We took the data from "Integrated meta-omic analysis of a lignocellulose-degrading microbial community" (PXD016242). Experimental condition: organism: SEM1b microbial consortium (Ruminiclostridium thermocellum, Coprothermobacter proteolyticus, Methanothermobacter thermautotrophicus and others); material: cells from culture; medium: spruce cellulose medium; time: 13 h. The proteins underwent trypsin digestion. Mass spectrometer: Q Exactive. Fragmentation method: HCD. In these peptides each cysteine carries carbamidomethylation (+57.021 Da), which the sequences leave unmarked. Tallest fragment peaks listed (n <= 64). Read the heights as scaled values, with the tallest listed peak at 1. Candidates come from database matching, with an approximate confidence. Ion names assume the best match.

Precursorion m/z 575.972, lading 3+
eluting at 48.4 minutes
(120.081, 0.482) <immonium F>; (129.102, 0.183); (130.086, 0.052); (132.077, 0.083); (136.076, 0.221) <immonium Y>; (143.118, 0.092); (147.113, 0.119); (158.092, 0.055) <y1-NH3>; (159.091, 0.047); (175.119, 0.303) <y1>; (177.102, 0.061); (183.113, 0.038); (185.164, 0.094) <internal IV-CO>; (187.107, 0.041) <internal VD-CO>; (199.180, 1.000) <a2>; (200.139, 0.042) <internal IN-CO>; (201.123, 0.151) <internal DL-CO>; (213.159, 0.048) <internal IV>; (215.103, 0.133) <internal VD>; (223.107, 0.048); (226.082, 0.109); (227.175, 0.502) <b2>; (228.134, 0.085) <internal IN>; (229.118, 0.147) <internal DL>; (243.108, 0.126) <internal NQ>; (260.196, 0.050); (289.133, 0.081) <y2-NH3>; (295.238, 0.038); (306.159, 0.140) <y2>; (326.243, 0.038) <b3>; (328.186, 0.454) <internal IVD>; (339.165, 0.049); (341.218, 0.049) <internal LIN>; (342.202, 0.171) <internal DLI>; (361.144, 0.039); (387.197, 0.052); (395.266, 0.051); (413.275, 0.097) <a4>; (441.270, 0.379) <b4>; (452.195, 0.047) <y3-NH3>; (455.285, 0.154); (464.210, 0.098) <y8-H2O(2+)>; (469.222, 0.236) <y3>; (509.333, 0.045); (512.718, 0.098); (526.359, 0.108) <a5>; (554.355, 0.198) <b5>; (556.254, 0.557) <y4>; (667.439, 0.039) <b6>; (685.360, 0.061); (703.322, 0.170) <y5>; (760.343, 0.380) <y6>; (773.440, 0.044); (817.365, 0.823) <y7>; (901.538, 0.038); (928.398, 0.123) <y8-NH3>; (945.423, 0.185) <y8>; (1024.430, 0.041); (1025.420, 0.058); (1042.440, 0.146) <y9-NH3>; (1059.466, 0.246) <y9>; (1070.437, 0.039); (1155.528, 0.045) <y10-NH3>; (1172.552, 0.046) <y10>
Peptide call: LIVDLINQGGFSYMR
Match probability: 0.99
Modified residues: none
Elemental formula: C78H124N20O22S
Theoretical neutral mass: 1724.8920 Da
Cleavages seen: 13 of 14
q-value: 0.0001
From protein: Ketol-acid reductoisomerase (NADP(+)) (ilvC, A3DIE1)
Protein positions: 234-248
Species: Acetivibrio thermocellus
Neutral mass: 1724.894 Da
Residues whose order the peaks leave open: none